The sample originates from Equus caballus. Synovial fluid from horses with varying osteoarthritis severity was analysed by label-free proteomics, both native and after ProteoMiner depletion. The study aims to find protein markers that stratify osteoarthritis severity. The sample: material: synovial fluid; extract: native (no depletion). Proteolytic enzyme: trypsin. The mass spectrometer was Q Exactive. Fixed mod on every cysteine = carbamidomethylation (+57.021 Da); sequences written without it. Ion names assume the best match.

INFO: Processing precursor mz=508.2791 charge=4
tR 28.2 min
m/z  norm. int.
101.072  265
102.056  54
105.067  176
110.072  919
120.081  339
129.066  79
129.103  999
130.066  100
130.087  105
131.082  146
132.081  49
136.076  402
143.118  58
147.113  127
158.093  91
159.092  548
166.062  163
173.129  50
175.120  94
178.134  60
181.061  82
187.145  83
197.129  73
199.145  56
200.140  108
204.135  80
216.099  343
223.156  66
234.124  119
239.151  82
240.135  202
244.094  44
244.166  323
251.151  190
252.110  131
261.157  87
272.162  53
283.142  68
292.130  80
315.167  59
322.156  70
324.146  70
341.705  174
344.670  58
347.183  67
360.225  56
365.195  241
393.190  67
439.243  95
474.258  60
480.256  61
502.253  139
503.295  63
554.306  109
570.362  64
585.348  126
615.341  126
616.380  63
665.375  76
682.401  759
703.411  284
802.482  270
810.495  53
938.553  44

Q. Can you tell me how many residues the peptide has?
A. Peptide length = 16 residues.

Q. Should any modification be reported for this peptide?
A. The answer is no.

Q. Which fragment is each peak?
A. 147.113: y1; 244.166: y2; 585.348: y5; 682.401: y6; 341.705: y6++; 810.495: y7; 938.553: y8; 251.151: b2; 365.195: b3; 615.341: b5; 129.103: y1-H2O; 130.087: y1-NH3; 665.375: y6-NH3; 347.183: b3-H2O; 223.156: a2; 252.110: int. HN; 283.142: int. PGQ; 292.130: int. YQ; 324.146: int. HW; 439.243: int. PGQR; 502.253: int. HNLH; 101.072: imm(Q); 110.072: imm(H); 136.076: imm(Y); 159.092: imm(W)

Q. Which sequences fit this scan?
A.
* IHNLHWYQQKPGQRPK, 0.99

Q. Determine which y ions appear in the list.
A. y1, y2, y5, y6, y7 and y8.

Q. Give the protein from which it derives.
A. Ig-like domain-containing protein (F6TED1), residues 60 to 75.

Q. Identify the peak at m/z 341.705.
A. m/z: 341.705 | Ion: y6++ | Description: the last 6 residues (PGQRPK), charge 2+

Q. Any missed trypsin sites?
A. None present.